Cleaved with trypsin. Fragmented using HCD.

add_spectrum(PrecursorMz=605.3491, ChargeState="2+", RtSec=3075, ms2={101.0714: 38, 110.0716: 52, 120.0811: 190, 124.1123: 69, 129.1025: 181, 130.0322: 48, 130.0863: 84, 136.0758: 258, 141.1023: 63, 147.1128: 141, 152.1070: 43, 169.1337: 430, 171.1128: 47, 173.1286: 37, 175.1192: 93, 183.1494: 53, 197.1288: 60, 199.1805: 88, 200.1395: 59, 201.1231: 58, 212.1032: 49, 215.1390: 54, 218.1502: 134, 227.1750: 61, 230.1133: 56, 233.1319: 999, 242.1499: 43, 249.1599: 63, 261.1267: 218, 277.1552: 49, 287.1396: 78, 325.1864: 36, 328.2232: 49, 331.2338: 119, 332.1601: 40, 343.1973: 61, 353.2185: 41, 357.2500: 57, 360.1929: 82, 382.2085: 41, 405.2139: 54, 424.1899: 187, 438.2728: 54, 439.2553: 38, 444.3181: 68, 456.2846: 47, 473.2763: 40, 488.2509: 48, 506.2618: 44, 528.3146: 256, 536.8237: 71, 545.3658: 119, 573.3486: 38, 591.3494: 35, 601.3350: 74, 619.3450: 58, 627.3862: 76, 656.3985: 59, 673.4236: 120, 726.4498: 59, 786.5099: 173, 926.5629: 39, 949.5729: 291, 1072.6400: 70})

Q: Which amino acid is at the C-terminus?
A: K (lysine).

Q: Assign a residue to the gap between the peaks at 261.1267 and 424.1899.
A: The spacing comes out at 163.0632. That corresponds to tyrosine (Y), residue mass 163.0633.

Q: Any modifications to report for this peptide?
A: Yes; oxidation on M1.

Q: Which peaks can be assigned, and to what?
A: y1 +K 147.1128, y2 +A 218.1502, y3 +L 331.2338, y4 +L 444.3181, y5 +T 545.3658, y6 +Q 673.4236, y7 +L 786.5099, y8 +Y 949.5729, b2 +M[Oxidation]I 261.1267, b3 +Y 424.1899, y1-H2O 129.1025, y1-NH3 130.0863, y2-H2O 200.1395, y2-NH3 201.1231, y6-NH3 656.3985, b2-CH4SO 197.1288, b3-CH4SO 360.1929, b4-CH4SO 473.2763, b5-CH4SO 601.3350, a2 233.1319, precursor-CH4SO²⁺ 573.3486, internal-LL-CO 199.1805, internal-QT-H2O 212.1032, internal-TL 215.1390, internal-LL 227.1750, internal-QT 230.1133, internal-LQ 242.1499, internal-IY-CO 249.1599, internal-IY 277.1552, internal-LQT-H2O 325.1864, internal-TLL 328.2232, internal-LQT 343.1973, internal-YLQ 405.2139, internal-LQTL 456.2846, internal-YLQT 506.2618, Imm-Q 101.0714, Imm-Y 136.0758

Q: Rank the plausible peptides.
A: M[Oxidation]IYLQTLLAK
Posterior probability: 99%

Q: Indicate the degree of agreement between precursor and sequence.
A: From the calculated m/z, 605.3492, an error of -0.2 ppm follows.

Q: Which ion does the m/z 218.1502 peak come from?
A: m/z 218.1502 is y2: the last 2 residues (AK), charge 1+.

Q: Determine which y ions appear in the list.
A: y1, y2, y3, y4, y5, y6, y7 and y8.